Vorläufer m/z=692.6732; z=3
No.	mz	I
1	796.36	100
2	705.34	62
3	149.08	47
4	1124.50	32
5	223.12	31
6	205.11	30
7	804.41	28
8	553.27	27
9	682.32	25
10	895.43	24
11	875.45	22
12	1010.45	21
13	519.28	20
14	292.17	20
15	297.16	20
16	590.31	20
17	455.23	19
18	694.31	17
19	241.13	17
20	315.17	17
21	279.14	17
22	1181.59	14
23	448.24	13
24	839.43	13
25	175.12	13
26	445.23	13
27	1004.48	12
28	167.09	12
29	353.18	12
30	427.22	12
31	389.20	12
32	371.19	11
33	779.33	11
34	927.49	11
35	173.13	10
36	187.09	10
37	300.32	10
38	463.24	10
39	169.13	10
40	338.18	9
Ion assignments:
  175.12 y1
  338.18 y2
  553.27 y4
  682.32 y5
  796.36 y6
  895.43 y7
  1010.45 y8
  1124.50 y9
  292.17 b2
  455.23 b3
  839.43 b7
  1181.59 b10
  779.33 y6-NH3
  297.16 internal-SIN-H2O
  315.17 internal-SIN
Putative peptide: YKYPVTSINDVNENTYR
Confidence in the match: 99%
Alternatives: none close
PTMs: none; Precursor mass error: +0.9 ppm; Intensity explained: 44%; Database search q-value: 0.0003; Order not fixed by the main ion series: Y1-K2, P4-S7, N14-T15

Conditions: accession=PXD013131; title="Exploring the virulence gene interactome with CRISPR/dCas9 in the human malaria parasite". Sample from Plasmodium falciparum 3D7. Conditions of this sample: strain: 3D7. Digestion of the proteins employed trypsin. MS/MS on Q Exactive HF-X, fragmentation by HCD.